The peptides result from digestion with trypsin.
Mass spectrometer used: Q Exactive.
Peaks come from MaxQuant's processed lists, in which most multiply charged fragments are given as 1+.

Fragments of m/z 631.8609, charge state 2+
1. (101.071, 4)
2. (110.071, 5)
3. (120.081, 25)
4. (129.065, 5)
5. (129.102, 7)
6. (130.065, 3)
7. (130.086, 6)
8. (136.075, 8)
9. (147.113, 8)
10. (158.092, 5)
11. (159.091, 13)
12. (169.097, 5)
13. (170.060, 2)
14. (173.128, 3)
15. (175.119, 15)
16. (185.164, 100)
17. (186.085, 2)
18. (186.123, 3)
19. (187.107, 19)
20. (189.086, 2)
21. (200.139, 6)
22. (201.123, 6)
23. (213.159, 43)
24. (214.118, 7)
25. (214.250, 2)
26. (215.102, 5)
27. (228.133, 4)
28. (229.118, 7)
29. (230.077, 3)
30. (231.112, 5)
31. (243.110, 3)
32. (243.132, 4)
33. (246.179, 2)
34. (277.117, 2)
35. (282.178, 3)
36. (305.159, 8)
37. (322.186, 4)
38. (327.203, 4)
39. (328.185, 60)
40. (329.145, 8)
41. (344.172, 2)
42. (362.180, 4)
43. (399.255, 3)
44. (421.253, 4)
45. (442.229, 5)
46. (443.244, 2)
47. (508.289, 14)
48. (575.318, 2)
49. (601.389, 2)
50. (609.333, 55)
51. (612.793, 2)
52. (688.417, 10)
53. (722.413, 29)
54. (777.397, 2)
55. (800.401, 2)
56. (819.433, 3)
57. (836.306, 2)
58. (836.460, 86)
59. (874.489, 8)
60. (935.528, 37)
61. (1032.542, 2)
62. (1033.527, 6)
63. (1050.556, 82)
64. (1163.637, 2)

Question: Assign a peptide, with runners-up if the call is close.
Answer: VLDVNLTSVFR
ID confidence: high, 99%

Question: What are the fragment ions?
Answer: 120.081 = Imm-F | 158.092 = y1-NH3 | 169.097 = internal SV-H2O | 175.119 = y1 | 185.164 = a2 | 186.123 = internal VN-CO | 187.107 = internal SV | 189.086 = internal TS | 200.139 = internal NL-CO | 201.123 = internal LD-CO | 213.159 = b2 | 214.118 = internal VN | 215.102 = internal DV | 228.133 = internal NL | 229.118 = internal LD | 305.159 = y2-NH3 | 322.186 = y2 | 327.203 = internal VNL | 328.185 = b3 | 329.145 = internal DVN | 421.253 = y3 | 442.229 = internal LDVN | 508.289 = y4 | 609.333 = y5 | 722.413 = y6 | 819.433 = y7-NH3 | 836.460 = y7 | 935.528 = y8 | 1032.542 = y9-H2O | 1033.527 = y9-NH3 | 1050.556 = y9 | 1163.637 = y10

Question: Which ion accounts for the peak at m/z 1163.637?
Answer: The ion y10 accounts for m/z 1163.637: the last 10 residues (LDVNLTSVFR), charge 1+.

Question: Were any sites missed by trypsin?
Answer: None present.

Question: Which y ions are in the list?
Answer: y1, y2, y3, y4, y5, y6, y7, y8, y9 and y10.

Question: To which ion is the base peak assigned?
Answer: Peak at m/z 185.164, assigned a2: the first 2 residues (VL), charge 1+, minus CO.